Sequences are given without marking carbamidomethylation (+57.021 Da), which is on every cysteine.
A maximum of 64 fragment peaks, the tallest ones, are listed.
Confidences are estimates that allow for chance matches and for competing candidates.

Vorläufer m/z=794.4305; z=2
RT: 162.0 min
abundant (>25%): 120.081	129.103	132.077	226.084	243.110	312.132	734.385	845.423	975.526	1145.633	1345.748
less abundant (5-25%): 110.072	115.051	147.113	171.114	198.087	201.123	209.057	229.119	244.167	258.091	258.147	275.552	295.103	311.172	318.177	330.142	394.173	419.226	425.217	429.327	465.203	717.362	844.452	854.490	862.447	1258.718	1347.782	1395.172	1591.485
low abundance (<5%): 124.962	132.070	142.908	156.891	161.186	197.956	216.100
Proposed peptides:
#1 NQSIGLIQPFATNGK [firm, 99%]
Modified residues: none
Monoisotopic mass: 1586.8417 Da
Error: +3.0 ppm
Bonds covered: 9 of 14
Protein match: Leucyl-cystinyl aminopeptidase (LNPEP, Q9UIQ6)
Protein's organism: Homo sapiens
Observed mass: 1586.846 Da
Residues whose order the peaks leave open: N1-Q2, G5-L6, P9-A11, N13-G14
What each peak is:
147.113 y1
318.177 y3
419.226 y4
734.385 y7
862.447 y8
975.526 y9
1145.633 y11
1258.718 y12
1345.748 y13
243.110 b2
330.142 b3
129.103 y1-H2O
717.362 y7-NH3
845.423 y8-NH3
226.084 b2-NH3
312.132 b3-H2O
425.217 b4-H2O
171.114 int(IG)
198.087 int(QS-H2O)
201.123 int(SI)
216.100 int(QS)
258.147 int(SIG)
120.081 immonium F

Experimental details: The material is from Homo sapiens. The digestion used trypsin. Fragmentation mode: HCD.